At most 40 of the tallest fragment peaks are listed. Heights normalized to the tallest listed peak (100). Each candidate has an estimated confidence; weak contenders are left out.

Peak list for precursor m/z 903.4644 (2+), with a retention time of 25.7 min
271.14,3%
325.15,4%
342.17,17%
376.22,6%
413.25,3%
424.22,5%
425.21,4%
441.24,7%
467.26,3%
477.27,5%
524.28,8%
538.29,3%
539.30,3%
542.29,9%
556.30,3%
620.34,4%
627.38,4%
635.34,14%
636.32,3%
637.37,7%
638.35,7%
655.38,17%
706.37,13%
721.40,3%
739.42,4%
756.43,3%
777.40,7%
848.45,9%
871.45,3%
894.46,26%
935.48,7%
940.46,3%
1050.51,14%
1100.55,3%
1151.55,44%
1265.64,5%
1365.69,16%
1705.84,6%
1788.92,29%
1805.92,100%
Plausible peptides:
1. VNGAVTITDSAAASATTAGK	98%
Modifications: none | Monoisotopic mass: 1804.9167 Da | Share of listed intensity explained: 85% | Cleavages seen: 13 of 19 | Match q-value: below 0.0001 | Protein's organism: Caulobacter vibrioides
Peak labels: 1805.92 parent+ | 1151.55 y13+ | 894.46 parent-H2O++ | 655.38 b7+ | 342.17 b4+ | 1365.69 y15+ | 1050.51 y12+ | 635.34 y7+ | 706.37 y8+ | 542.29 b6+ | 848.45 y10+ | 524.28 b6-H2O+ | 637.37 b7-H2O+ | 935.48 y11+ | 777.40 y9+ | 441.24 b5+ | 638.35 b7-NH3+ | 376.22 y4+ | 424.22 b5-NH3+ | 477.27 y5+ | 627.38 a7+ | 325.15 b4-NH3+ | 413.25 a5+ | 756.43 b8+ | 271.14 b3+ | 871.45 b9+ | 1100.55 b12+ | 940.46 b10-H2O+

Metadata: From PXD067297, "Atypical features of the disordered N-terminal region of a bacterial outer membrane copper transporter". Organism(s): Caulobacter vibrioides NA1000. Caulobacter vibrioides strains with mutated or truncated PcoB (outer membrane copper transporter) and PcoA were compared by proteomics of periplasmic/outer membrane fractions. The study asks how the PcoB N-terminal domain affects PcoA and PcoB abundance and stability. Experimental condition: strain: NA1000; medium: PYE. Digestion was done with trypsin. The data come from timsTOF Pro.